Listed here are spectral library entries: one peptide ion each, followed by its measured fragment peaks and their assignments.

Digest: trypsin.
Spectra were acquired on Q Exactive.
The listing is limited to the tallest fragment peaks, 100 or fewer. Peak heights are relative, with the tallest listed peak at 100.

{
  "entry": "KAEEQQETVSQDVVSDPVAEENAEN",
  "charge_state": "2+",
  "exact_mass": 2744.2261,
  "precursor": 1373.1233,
  "msms": [[197.13, 9], [199.97, 9], [201.09, 13, "internal-AE"], [226.08, 3], [244.09, 18, "y2-H2O"], [259.09, 5, "internal-EE"], [262.10, 6, "y2"], [268.17, 11, "internal-PVA"], [297.12, 10], [311.17, 7, "b3-H2O"], [315.13, 19, "y3-H2O"], [329.18, 5, "b3"], [330.13, 12, "internal-AEE"], [331.13, 7, "internal-SQD"], [355.12, 10, "internal-EEN-H2O"], [369.14, 5], [373.14, 6, "internal-EEN"], [381.14, 4], [383.19, 6, "internal-DPVA"], [397.21, 19, "internal-PVAE"], [409.14, 7], [426.16, 17], [427.15, 7], [430.19, 8, "internal-VSQD"], [440.21, 7, "b4-H2O"], [444.17, 26, "internal-AEEN"], [447.18, 4, "y4"], [470.19, 4], [470.22, 7], [497.20, 5], [498.18, 3], [498.26, 6], [512.24, 6], [515.21, 26, "internal-EEQQ"], [526.25, 20, "internal-PVAEE"], [529.26, 3], [551.25, 6], [556.19, 4], [568.27, 6, "b5-H2O"], [569.26, 4, "b5-NH3"], [573.22, 4], [576.23, 6, "y5"], [586.28, 7, "b5"], [599.27, 9], [623.27, 12], [627.23, 7], [640.29, 11, "internal-PVAEEN"], [641.28, 5], [644.25, 17], [694.30, 6], [696.33, 4, "b6-H2O"], [697.32, 11, "b6-NH3"], [705.27, 4, "y6"], [711.33, 24], [714.34, 14, "b6"], [728.31, 11], [731.32, 4], [759.28, 5, "y7-NH3"], [776.31, 14, "y7"], [809.34, 3], [823.35, 5], [825.37, 4, "b7-H2O"], [826.36, 26, "b7-NH3"], [840.37, 14], [843.38, 30, "b7"], [913.39, 17], [926.42, 19, "b8-H2O"], [944.43, 28, "b8"], [954.42, 4, "y9-H2O"], [955.40, 33, "y9-NH3"], [972.43, 51, "y9"], [999.48, 6], [1008.47, 6], [1015.50, 7, "a9"], [1025.49, 40, "b9-H2O"], [1027.48, 4], [1042.44, 4], [1043.50, 94, "b9"], [1045.50, 5], [1112.52, 3, "b10-H2O"], [1113.52, 9], [1130.53, 20, "b10"], [1240.58, 7, "b11-H2O"], [1258.59, 9, "b11"], [1355.61, 6, "b12-H2O"], [1454.67, 4, "b13-H2O"], [1455.66, 11, "b13-NH3"], [1472.69, 46, "b13"], [1474.69, 4], [1553.72, 17], [1571.76, 79, "b14"], [1641.77, 9, "b15-NH3"], [1658.79, 6, "b15"], [1659.78, 8, "b15 M+1"], [1755.79, 20, "b16-H2O"], [1773.81, 100, "b16"], [1969.92, 24, "b18"], [2040.94, 5], [2170.01, 3, "b20"], [2264.68, 4]]
}
Confidence: confident

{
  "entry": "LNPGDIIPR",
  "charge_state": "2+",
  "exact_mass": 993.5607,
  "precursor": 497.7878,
  "msms": [[70.07, 61, "immonium P"], [74.06, 2], [80.19, 2], [84.08, 6], [86.10, 67, "immonium L/I"], [88.04, 2, "immonium D"], [100.05, 2], [102.06, 2], [104.05, 6], [110.07, 4], [112.09, 2, "immonium R-NH3"], [120.08, 27], [127.09, 3, "internal-PG-CO"], [129.10, 12], [130.09, 2], [133.04, 2], [133.06, 1], [136.08, 23], [141.10, 2], [143.16, 9], [146.06, 4], [147.11, 3], [155.08, 5, "internal-PG"], [157.13, 1], [167.08, 2], [169.07, 2], [169.13, 2], [173.10, 2], [175.12, 9, "y1"], [183.11, 11], [183.15, 5, "internal-IP-CO"], [185.16, 1], [191.08, 3], [201.12, 3], [203.12, 30], [204.13, 1], [211.11, 8, "b2-NH3"], [211.14, 3, "internal-IP"], [213.09, 4], [226.12, 2], [228.13, 8, "b2"], [230.11, 18], [232.14, 3], [233.09, 7], [240.10, 1], [251.12, 19], [255.15, 5, "y2-NH3"], [259.09, 4], [260.20, 1], [261.09, 1], [263.14, 7], [270.11, 9, "internal-PGD"], [272.17, 10, "y2"], [279.12, 2], [286.14, 1, "internal-GDI"], [300.16, 2], [311.14, 1], [326.17, 1], [328.20, 3], [339.24, 2], [345.22, 6], [351.20, 1], [355.20, 4], [357.21, 2], [371.23, 1], [372.18, 1], [378.17, 3], [383.19, 7, "internal-PGDI"], [385.21, 4], [385.26, 9, "y3"], [387.09, 2], [390.13, 1], [395.68, 1], [399.27, 3], [424.22, 4], [436.26, 3], [454.27, 12], [458.31, 9], [471.29, 2], [480.21, 1, "b5-NH3"], [583.36, 1], [587.35, 12], [613.37, 18, "y5"], [619.35, 1], [670.39, 44, "y6"], [680.37, 1], [684.45, 2], [698.38, 6], [716.39, 52], [750.42, 2, "y7-NH3"], [767.44, 100, "y7"], [847.44, 9]]
}
Confidence: confident

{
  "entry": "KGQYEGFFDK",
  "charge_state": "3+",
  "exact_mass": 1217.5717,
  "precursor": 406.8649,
  "msms": [[86.10, 70], [101.07, 2, "immonium Q"], [101.11, 3, "a1"], [102.06, 51, "immonium E"], [113.07, 2], [119.05, 2], [120.08, 100, "immonium F"], [125.11, 4], [129.07, 2], [129.10, 21, "y1-H2O"], [130.05, 12], [130.09, 15, "y1-NH3"], [136.08, 60, "immonium Y"], [142.12, 14], [147.11, 29, "y1"], [152.11, 7], [158.09, 2, "internal-GQ-CO"], [168.11, 2, "b2-H2O"], [169.06, 2, "internal-EG-H2O"], [169.10, 2, "b2-NH3"], [169.13, 3], [175.12, 9], [177.10, 16, "internal-GF-CO"], [186.09, 5, "internal-GQ"], [186.12, 7, "b2"], [187.07, 2, "internal-EG"], [187.14, 20], [195.11, 6], [199.18, 2], [205.10, 10, "internal-GF"], [207.10, 4], [207.61, 2], [209.09, 2], [212.14, 6], [215.14, 7], [216.62, 5], [217.10, 2], [225.13, 3], [226.12, 7], [235.11, 5, "internal-FD-CO"], [244.13, 4, "y2-H2O"], [244.17, 1], [245.11, 3, "y2-NH3"], [247.11, 4], [247.14, 5], [252.13, 8], [262.14, 39, "y2"], [263.10, 5, "internal-FD"], [267.15, 3, "internal-FF-CO"], [269.16, 4], [274.12, 2], [280.13, 3], [292.13, 4, "internal-QY"], [295.14, 2, "internal-FF"], [296.17, 8, "b3-H2O"], [297.16, 13, "b3-NH3"], [304.13, 1], [305.16, 4], [314.18, 16, "b3"], [315.20, 4], [322.19, 2], [332.13, 2], [349.15, 5, "internal-GQY"], [349.19, 6], [391.20, 2, "y3-H2O"], [393.20, 1], [393.25, 2], [409.21, 45, "y3"], [410.17, 1, "internal-FFD"], [413.22, 5], [415.20, 5], [432.23, 4], [449.25, 10, "a4"], [459.24, 5, "b4-H2O"], [460.22, 20, "b4-NH3"], [477.25, 33, "b4"], [540.26, 8], [551.20, 1], [556.28, 12, "y4"], [580.26, 4], [586.36, 1], [597.28, 79], [600.28, 1], [606.29, 2, "b5"], [613.30, 38, "y5"], [628.27, 1], [646.29, 2, "b6-NH3"], [663.31, 4, "b6"], [669.33, 1], [680.32, 2], [698.33, 42], [701.42, 2], [708.31, 6], [713.42, 2], [724.33, 11, "y6-H2O"], [742.34, 1, "y6"], [783.38, 2], [1081.50, 1], [1127.72, 1], [1225.81, 1]]
}
Confidence: confident

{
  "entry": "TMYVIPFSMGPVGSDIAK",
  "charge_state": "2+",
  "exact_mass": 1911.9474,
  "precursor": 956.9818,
  "msms": [[136.07, 8, "immonium Y"], [147.11, 2, "y1"], [157.10, 3, "internal-VG"], [197.13, 1, "internal-PV"], [205.10, 8, "a2"], [215.14, 2], [217.13, 2, "internal-PF-CO"], [233.10, 23, "b2"], [235.14, 7, "internal-YV-CO"], [245.13, 2, "internal-PF"], [263.14, 8, "internal-YV"], [295.11, 3, "internal-MY"], [301.16, 1], [314.15, 2, "internal-PFS-H2O"], [328.17, 2], [332.16, 3, "internal-PFS"], [351.14, 4], [387.15, 2], [387.18, 1], [394.18, 2, "internal-MYV"], [396.16, 47, "b3"], [446.26, 1, "y4"], [456.21, 2, "internal-PVGSD"], [459.26, 2], [467.23, 7, "a4"], [477.22, 3, "b4-H2O"], [495.23, 17, "b4"], [509.24, 1], [520.22, 1, "internal-PFSMG"], [533.29, 1, "y5"], [534.23, 1], [590.31, 9, "y6"], [688.35, 3], [691.35, 1], [716.35, 3], [773.37, 1], [786.44, 10, "y8"], [821.39, 1], [842.38, 1], [843.46, 19, "y9"], [860.40, 1], [947.95, 2], [974.50, 5, "y10"], [975.41, 8], [1061.53, 15, "y11"], [1069.50, 2], [1088.51, 5], [1159.55, 1], [1208.60, 6, "y12"], [1270.58, 1], [1287.64, 2, "y13-H2O"], [1305.65, 100, "y13"], [1418.74, 11, "y14"], [1548.72, 4]]
}
Confidence: confident